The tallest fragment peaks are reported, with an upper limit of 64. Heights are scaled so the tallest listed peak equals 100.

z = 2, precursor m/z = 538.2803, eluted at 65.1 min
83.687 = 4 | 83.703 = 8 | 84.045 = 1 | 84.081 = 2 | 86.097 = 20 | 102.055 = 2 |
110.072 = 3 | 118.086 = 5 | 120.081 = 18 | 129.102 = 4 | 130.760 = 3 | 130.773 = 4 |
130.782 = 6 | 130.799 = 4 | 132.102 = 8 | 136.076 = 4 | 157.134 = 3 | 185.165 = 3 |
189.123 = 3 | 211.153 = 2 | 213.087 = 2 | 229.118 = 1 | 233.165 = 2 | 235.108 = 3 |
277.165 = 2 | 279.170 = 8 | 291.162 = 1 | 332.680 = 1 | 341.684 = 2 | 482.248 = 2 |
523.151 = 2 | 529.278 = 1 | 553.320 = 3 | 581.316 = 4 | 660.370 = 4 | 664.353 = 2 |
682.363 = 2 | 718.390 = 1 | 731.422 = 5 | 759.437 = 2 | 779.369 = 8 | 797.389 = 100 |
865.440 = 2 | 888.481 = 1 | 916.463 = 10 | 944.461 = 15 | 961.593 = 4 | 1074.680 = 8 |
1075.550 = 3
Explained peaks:
m/z 797.389: b_7
m/z 86.097: imm(L/I)
m/z 120.081: imm(F)
m/z 944.461: b_8
m/z 916.463: a_8
m/z 132.102: y_1
m/z 279.170: y_2
m/z 581.316: b_5
m/z 110.072: imm(H)
m/z 1075.550: precursor
m/z 553.320: a_5
m/z 664.353: b_6-H2O
m/z 341.684: b_6^2+
m/z 682.363: b_6
m/z 482.248: b_4
m/z 291.162: b_5^2+
m/z 529.278: precursor-H2O^2+
m/z 332.680: b_6-H2O^2+
Candidate: HRTSVTDFL
Confidence in the match: 99%
Monoisotopic mass: 1074.5458 Da | Error: +0.2 ppm | Bond coverage: 5 of 8 | Source protein: pre-rRNA 2'-O-ribose RNA methyltransferase FTSJ3 (FTSJ3, Q8IY81) | Taxon: Homo sapiens | Neutral mass: 1074.546 Da

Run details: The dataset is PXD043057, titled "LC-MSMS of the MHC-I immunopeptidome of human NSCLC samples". Sample organism: Homo sapiens. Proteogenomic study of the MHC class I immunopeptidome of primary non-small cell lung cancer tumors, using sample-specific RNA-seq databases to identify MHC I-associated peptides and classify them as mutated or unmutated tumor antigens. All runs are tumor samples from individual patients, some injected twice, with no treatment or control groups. Sample details: material: lung tumor tissue; clinical group: non-small cell lung carcinoma; extract: MHC class I immunoprecipitation (W6/32), eluted peptides. A protease was not used on the sample before the peptides were measured. Source instrument: orbitrap.